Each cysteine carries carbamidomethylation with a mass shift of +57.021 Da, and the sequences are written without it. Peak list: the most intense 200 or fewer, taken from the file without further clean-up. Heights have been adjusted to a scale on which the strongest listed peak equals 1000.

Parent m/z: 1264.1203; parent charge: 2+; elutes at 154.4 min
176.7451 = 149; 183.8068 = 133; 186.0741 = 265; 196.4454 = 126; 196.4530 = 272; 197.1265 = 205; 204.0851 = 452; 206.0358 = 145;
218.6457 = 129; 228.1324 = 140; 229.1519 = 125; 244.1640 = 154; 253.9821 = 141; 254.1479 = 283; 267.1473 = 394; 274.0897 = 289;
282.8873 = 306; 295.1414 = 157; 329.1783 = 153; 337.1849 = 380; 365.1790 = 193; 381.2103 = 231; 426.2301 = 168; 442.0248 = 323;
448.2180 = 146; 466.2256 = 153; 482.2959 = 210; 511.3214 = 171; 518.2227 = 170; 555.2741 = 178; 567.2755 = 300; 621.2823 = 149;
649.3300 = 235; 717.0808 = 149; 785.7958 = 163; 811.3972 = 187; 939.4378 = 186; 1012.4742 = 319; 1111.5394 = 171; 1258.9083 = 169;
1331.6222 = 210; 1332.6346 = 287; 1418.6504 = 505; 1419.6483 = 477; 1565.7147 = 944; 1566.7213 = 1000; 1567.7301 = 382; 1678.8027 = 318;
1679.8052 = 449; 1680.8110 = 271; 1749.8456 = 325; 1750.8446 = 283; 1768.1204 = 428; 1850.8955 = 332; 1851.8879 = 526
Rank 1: FFEGPVTAIFSGYVNSMLGEYAK
Estimated probability: 0.99
Modifications: none; Elemental formula: C119H171N25O34S; Calculated mass: 2526.2141 Da; Error: +4.7 ppm; Explained intensity: 57%; Backbone bonds with an ion: 12 of 22; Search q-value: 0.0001; Order not shown by the fragments: E3-V6, G12-Y13, N15-S16, M17-L18, G19-E20, Y21-K23
Fragment annotation: y14 13C 1566.7213; y14 1565.7147; y17 13C 1851.8879; y13 1418.6504; y13 13C 1419.6483; y15 13C 1679.8052; a2 267.1473; y14 13C2 1567.7301; y17 1850.8955; y16 1749.8456; y9 1012.4742; y15 1678.8027; y5 567.2755; y12 13C 1332.6346; GPV internal 254.1479; y16 13C 1750.8446; y15 13C2 1680.8110; y3 381.2103; PVTAI internal 482.2959; y12 1331.6222; y7 811.3972; y10 1111.5394; b2 295.1414

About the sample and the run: Species: Sparus aurata. Sample conditions: material: skin mucus; treatment: hypoxia. Protein digestion was performed with trypsin. The peptides were measured on Q Exactive.